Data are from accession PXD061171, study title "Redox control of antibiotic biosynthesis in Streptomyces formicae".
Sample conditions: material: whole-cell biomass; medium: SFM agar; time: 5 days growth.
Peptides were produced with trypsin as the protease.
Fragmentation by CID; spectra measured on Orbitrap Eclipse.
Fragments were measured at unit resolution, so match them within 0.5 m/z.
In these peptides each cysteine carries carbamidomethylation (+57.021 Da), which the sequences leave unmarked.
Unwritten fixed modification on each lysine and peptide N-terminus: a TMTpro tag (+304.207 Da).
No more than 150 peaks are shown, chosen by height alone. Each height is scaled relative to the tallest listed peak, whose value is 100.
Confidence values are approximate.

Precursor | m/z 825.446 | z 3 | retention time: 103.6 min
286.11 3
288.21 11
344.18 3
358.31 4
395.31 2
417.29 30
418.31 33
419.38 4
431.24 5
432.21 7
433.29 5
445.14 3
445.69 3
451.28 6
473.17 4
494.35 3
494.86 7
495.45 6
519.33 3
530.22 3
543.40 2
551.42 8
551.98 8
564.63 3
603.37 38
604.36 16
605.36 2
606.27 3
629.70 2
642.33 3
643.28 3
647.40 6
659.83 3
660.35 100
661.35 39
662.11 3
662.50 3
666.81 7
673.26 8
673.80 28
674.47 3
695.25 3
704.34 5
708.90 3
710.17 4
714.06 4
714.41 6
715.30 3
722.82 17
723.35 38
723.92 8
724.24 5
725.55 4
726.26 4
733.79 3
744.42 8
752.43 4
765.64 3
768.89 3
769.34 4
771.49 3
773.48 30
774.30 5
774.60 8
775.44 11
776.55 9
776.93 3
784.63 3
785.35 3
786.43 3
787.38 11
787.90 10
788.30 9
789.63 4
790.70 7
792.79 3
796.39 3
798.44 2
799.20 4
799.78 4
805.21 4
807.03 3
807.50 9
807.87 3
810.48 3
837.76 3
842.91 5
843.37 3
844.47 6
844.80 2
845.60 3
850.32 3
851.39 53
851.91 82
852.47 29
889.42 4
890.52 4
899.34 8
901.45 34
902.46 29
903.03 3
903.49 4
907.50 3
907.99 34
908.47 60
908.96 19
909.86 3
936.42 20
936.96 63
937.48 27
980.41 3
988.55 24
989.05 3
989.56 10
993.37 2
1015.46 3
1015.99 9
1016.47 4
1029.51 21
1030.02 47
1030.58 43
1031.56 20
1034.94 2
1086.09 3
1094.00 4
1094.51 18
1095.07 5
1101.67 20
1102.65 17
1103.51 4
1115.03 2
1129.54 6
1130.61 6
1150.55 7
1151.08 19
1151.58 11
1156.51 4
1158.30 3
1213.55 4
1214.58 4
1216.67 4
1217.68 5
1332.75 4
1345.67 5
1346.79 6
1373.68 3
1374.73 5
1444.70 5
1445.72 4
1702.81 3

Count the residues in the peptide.
The peptide is 20 residues long.

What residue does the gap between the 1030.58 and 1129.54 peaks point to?
Observed difference: 98.96. Matching residue: valine (V). Residue mass: 99.07.

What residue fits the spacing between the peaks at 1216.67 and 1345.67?
They sit 129.00 apart, and that matches glutamate (E) (residue mass 129.04).

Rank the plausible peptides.
ITQQGGVIDEVEGALGWELR
Confidence: very high

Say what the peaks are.
288.21 y2, 417.29 y3, 418.31 b1, 419.38 b1+i, 519.33 b2, 551.42 b8^2, 603.37 y4, 604.36 y4+i, 642.33 y5-H2O, 647.40 b3, 660.35 y5, 661.35 y5+i, 673.80 b10^2, 723.35 b11^2, 773.48 y6, 774.30 y6+i, 775.44 b4, 787.38 b12^2, 844.47 y7, 851.91 b14^2, 901.45 y8, 908.47 b15^2, 936.96 b16^2, 988.55 b7, 1030.02 b17^2, 1030.58 y9, 1031.56 y9+i, 1094.51 b18^2, 1101.67 b8, 1102.65 b8+i, 1129.54 y10, 1151.08 b19^2, 1216.67 b9, 1345.67 b10, 1373.68 y12

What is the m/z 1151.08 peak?
Identity of m/z 1151.08: b19^2 - the first 19 residues (ITQQGGVIDEVEGALGWEL), charge 2+.